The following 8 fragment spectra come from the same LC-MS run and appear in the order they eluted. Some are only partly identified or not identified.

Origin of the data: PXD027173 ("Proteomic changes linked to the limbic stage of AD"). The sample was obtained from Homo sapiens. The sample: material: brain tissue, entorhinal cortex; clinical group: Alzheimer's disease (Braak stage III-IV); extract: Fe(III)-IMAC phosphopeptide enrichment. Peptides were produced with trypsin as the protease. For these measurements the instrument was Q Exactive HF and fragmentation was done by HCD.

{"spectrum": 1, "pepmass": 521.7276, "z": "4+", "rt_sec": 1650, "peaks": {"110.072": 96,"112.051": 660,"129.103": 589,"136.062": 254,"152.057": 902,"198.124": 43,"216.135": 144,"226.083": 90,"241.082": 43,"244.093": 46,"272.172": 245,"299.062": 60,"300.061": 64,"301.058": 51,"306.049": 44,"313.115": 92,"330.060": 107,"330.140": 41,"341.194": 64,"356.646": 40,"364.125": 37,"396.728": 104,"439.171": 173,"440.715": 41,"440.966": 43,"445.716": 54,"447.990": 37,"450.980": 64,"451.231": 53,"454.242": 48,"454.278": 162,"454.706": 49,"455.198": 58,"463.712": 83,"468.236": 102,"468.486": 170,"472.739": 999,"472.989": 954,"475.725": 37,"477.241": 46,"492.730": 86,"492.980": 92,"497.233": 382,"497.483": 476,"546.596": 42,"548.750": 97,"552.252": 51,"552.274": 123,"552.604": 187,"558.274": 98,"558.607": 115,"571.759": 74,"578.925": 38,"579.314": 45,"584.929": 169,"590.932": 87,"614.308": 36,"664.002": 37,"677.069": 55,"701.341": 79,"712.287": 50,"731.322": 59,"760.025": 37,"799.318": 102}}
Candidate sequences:
1. SKEEQELHDIHS[Phospho]TRS[Phospho]K, 0.55
2. SKEEQELHDIHS[Phospho]T[Phospho]RSK, 0.20
3. SKEEQELHDIHST[Phospho]RS[Phospho]K, 0.15
The peaks do not settle the modification site.
Protein's organism: Homo sapiens | Measured neutral mass: 2082.881 Da
Ion assignments (best match): immonium H 110.072 | y1-H2O 129.103 | b2-H2O 198.124 | b2 216.135 | y7+++ 330.140 | y7-H3PO4++ 445.716 | p-H3PO4++++ 497.233 | p-H3PO4++++ iso1 497.483 | b9++ 548.750 | y9-H3PO4++ 571.759 | b14+++ 590.932 | b6 731.322

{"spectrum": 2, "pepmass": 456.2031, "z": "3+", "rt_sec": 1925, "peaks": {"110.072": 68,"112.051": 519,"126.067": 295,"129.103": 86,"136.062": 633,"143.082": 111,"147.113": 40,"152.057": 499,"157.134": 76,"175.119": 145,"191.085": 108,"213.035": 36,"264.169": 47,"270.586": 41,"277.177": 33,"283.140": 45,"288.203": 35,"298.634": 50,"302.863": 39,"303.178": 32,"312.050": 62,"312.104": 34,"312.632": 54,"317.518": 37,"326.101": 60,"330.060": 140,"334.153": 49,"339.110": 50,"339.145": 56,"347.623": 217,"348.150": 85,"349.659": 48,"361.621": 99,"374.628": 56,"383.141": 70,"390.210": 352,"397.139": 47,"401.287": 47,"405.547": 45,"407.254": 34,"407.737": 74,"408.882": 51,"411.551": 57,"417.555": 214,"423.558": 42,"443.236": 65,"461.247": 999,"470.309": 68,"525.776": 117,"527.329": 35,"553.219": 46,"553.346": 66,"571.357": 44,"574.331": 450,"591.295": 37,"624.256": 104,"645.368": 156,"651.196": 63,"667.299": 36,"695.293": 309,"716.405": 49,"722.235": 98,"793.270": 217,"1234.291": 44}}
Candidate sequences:
1. SMS[Phospho]HQAAIASQR, 0.98
Formula: C51H88N19O21PS | Calculated mass: 1365.5860 Da | Protein's organism: Homo sapiens | Measured neutral mass: 1365.587 Da | Residues the ladder does not order: S1-Q5
Ion assignments: immonium H 110.072 | int AA 143.082 | y1 175.119 | a2 191.085 | y2 303.178 | b6-H3PO4++ 312.632 | b5++ 326.101 | b7-H3PO4++ 348.150 | b6++ 361.621 | y3 390.210 | b7++ 397.139 | y4-H2O 443.236 | y4 461.247 | y10-H3PO4++ 525.776 | b5-H3PO4 553.219 | y5 574.331 | y11-H3PO4++ 591.295 | b6-H3PO4 624.256 | y6 645.368 | b5 651.196 | b7-H3PO4 695.293 | y7 716.405 | b6 722.235 | b7 793.270

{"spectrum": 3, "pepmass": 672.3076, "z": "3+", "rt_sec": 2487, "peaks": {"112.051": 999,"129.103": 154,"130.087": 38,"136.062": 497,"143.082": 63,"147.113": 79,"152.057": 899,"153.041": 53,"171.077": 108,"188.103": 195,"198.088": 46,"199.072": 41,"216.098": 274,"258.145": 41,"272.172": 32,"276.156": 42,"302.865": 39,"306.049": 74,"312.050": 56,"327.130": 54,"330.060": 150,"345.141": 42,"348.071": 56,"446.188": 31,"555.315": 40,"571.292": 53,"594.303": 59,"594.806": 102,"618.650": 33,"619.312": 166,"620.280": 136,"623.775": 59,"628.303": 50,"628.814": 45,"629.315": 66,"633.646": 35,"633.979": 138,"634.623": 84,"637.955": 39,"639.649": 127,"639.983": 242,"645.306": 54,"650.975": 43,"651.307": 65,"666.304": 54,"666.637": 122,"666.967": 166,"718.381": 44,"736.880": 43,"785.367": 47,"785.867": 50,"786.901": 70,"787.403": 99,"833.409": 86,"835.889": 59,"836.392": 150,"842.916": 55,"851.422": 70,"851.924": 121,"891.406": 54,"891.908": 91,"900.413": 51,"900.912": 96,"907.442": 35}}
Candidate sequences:
1. NTETSKS[Phospho]PEKDVPM[Oxidation]VEK, 0.98
Formula: C80H136N21O35PS | Calculated mass: 2013.8966 Da | Protein's organism: Homo sapiens | Measured neutral mass: 2013.901 Da | Residues the ladder does not order: N1-T2, S5-S7, P8-K10, P13-V15
Ion assignments: y1-H2O 129.103 | y1-NH3 130.087 | y1 147.113 | a2 188.103 | b2-H2O 198.088 | b2-NH3 199.072 | b2 216.098 | y2-H2O 258.145 | y2 276.156 | b3-H2O 327.130 | b3 345.141 | b4 446.188 | y5-CH4SO 555.315 | y10++ 594.303 | y5 619.312 | y11-H3PO4++ 628.814 | y11-H3PO4++ iso1 629.315 | p-H3PO4+++ 639.649 | p-H3PO4+++ iso1 639.983 | p-CH4SO+++ 650.975 | p-CH4SO+++ iso1 651.307 | p-H2O+++ 666.304 | p-NH3+++ 666.637 | p-NH3+++ iso1 666.967 | y6 718.381 | y13++ 785.367 | y13++ iso1 785.867 | y14-H3PO4++ 786.901 | y14-H3PO4++ iso1 787.403 | y7 833.409 | y14++ 835.889 | y15-H3PO4++ 851.422 | y15-H3PO4++ iso1 851.924 | y15-H2O++ 891.406 | y15-H2O++ iso1 891.908 | y15++ 900.413 | y15++ iso1 900.912

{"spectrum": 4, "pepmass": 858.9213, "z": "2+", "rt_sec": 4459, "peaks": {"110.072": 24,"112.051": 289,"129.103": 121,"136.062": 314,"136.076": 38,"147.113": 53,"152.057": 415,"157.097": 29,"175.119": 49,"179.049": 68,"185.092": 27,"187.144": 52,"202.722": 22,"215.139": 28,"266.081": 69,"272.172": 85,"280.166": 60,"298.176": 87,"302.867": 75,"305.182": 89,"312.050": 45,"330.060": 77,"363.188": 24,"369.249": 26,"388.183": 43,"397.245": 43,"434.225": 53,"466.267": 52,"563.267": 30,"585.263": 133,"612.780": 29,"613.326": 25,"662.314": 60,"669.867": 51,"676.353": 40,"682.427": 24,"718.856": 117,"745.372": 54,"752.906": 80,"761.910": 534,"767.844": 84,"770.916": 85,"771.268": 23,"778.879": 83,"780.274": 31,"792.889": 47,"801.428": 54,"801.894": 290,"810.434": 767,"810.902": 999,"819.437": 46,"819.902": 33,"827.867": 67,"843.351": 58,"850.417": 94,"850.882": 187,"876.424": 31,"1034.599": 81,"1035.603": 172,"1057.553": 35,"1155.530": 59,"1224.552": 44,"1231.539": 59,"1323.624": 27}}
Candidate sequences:
1. KGSDGAS[Phospho]PPASPSIIPR, 0.90
Formula: C70H118N21O27P | Calculated mass: 1715.8244 Da | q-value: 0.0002 | Protein's organism: Homo sapiens | Measured neutral mass: 1715.828 Da | Residues the ladder does not order: K1-D4, G5-S7, P8-S11, P12-I15
Ion assignments: y1 175.119 | y2 272.172 | b4 388.183 | b7-H3PO4 585.263 | y6 682.427 | y10 1034.599

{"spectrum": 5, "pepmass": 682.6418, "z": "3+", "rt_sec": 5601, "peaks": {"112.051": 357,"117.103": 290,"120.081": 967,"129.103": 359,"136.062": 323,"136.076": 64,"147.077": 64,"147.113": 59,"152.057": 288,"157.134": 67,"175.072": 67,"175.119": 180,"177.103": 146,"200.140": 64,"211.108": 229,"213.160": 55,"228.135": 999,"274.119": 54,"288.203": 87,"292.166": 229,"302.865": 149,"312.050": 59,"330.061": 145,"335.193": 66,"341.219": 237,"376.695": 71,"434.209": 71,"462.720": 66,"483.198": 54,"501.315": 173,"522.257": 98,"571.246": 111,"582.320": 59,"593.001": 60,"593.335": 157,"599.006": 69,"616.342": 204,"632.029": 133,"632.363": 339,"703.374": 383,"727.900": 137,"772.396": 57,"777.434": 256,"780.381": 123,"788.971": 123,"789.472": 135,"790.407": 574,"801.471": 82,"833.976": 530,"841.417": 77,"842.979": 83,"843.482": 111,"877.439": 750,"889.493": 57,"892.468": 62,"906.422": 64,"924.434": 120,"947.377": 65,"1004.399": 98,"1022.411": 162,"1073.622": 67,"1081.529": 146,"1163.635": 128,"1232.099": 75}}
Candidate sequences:
1. LAQHNS[Phospho]FSGFSSSDNVLR, 0.98
Formula: C84H129N26O32P | Calculated mass: 2044.9004 Da | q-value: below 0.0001 | Protein's organism: Homo sapiens | Measured neutral mass: 2044.904 Da | Residues the ladder does not order: L1-S8, N15-V16
Ion assignments: immonium F 120.081 | a2 157.134 | y1 175.119 | y2 288.203 | b8-H3PO4++ 434.209 | b9-H3PO4++ 462.720 | b8++ 483.198 | y4 501.315 | y5 616.342 | y6 703.374 | y7-H2O 772.396 | b7-H3PO4 780.381 | y7 790.407 | y8 877.439 | b9-H3PO4 924.434 | b8-H2O 947.377 | b9-H2O 1004.399 | b9 1022.411 | y10 1081.529

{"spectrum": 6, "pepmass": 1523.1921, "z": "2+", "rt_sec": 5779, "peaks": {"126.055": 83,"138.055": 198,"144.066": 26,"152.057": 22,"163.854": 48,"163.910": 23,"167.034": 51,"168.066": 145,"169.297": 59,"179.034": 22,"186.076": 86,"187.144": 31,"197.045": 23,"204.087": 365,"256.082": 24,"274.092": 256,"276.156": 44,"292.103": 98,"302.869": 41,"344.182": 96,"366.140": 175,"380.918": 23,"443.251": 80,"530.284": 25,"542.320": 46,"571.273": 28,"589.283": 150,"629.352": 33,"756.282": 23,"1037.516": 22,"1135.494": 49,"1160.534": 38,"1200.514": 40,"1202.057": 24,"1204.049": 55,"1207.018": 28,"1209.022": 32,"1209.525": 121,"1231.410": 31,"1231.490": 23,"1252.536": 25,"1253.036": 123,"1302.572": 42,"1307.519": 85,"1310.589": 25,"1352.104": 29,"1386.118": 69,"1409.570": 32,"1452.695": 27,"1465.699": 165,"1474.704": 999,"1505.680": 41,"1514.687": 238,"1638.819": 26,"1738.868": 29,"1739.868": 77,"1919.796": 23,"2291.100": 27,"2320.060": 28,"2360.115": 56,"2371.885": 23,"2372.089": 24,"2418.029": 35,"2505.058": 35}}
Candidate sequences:
1. TLEVVSPSQSVTGSAGHTPYYQS[Phospho]PTDEK, 0.90
Formula: C128H198N33O51P | Calculated mass: 3044.3652 Da | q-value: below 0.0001 | Protein's organism: Homo sapiens | Measured neutral mass: 3044.370 Da | Residues the ladder does not order: T1-E3, P7-T18, P19-Q22, P24-D26, E27-K28
Ion assignments: a2 187.144 | y2 276.156 | b3 344.182 | b4 443.251 | b5 542.320 | y5-H2O 571.273 | y5 589.283 | b6 629.352 | y6 756.282 | y22-NH3++ 1200.514 | y22++ 1209.022 | y23++ 1252.536 | y10 1307.519 | y11-H3PO4 1310.589 | p-NH3++ 1514.687 | b18 1738.868

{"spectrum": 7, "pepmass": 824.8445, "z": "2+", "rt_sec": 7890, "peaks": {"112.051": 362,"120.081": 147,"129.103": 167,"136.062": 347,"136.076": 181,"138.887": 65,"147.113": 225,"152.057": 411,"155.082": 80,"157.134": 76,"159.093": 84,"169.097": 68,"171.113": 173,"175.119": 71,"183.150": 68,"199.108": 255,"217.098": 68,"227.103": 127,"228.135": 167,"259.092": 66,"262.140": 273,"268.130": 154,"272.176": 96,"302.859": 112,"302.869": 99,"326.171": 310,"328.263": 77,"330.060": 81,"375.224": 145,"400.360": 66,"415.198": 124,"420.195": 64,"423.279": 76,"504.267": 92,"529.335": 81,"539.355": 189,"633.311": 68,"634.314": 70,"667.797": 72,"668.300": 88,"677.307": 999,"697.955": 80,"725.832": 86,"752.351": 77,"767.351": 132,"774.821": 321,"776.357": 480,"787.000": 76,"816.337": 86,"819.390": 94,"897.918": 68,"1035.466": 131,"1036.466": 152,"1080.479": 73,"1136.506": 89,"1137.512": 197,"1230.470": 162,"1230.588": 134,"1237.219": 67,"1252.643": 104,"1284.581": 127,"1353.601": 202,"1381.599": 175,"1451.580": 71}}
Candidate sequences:
1. TPS[Phospho]FTSEWEEIDK, 0.95
Formula: C70H102N15O29P | Calculated mass: 1647.6705 Da | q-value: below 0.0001 | Protein's organism: Homo sapiens | Measured neutral mass: 1647.674 Da | Residues the ladder does not order: T1-P2, S3-F4, S6-E7
Ion assignments: immonium F 120.081 | y1-H2O 129.103 | y1 147.113 | immonium W 159.093 | a2 171.113 | b2 199.108 | y2 262.140 | b3-H3PO4 268.130 | y3 375.224 | b4-H3PO4 415.198 | y4 504.267 | y5 633.311 | p-NH3++ 816.337 | y6 819.390 | y8 1035.466 | y8 iso1 1036.466 | y9 1136.506

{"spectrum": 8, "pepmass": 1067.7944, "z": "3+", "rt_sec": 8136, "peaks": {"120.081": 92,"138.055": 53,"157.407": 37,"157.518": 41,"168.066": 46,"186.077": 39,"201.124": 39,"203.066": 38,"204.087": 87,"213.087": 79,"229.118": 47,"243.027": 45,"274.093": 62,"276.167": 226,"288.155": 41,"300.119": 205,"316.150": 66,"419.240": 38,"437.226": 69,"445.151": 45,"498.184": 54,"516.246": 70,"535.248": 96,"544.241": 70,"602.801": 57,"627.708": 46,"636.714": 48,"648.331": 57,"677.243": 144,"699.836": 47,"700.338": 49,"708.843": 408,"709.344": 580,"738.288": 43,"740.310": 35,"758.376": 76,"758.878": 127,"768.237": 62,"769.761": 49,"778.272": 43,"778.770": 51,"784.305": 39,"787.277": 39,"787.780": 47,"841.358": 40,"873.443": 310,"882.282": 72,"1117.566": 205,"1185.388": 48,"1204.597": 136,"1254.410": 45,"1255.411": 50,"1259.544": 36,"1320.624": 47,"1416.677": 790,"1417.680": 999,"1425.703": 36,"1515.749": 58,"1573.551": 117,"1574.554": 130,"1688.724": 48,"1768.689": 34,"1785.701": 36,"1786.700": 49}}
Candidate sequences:
1. TC[Carbamidomethyl]NS[Phospho]PQNSTDSVSDIVPDSPFPGALGSDTR, 0.75
2. T[Phospho]C[Carbamidomethyl]NSPQNSTDSVSDIVPDSPFPGALGSDTR, 0.15
The peaks do not settle the modification site.
Protein's organism: Homo sapiens | Measured neutral mass: 3200.361 Da
Ion assignments (best match): immonium F 120.081 | int DI-CO 201.124 | int DS 203.066 | int PD 213.087 | int DI 229.118 | y2 276.167 | int PDS 300.119 | int SDI 316.150 | y9++ 437.226 | b4-H3PO4 445.151 | y5 535.248 | int PDSPF 544.241 | y12++ 602.801 | y6 648.331 | y14-H2O++ 699.836 | y14-H2O++ iso1 700.338 | y14++ 708.843 | y14++ iso1 709.344 | y15++ 758.376 | y15++ iso1 758.878 | b6 768.237 | b7-H3PO4 784.305 | y9 873.443 | b7 882.282 | y11 1117.566 | b10 1185.388 | y12 1204.597 | b11-H2O 1254.410 | b11-H2O iso1 1255.411 | y14 1416.677 | y14 iso1 1417.680 | y15 1515.749 | b14 1573.551 | b14 iso1 1574.554 | b16-NH3 1768.689 | b16 1785.701 | b16 iso1 1786.700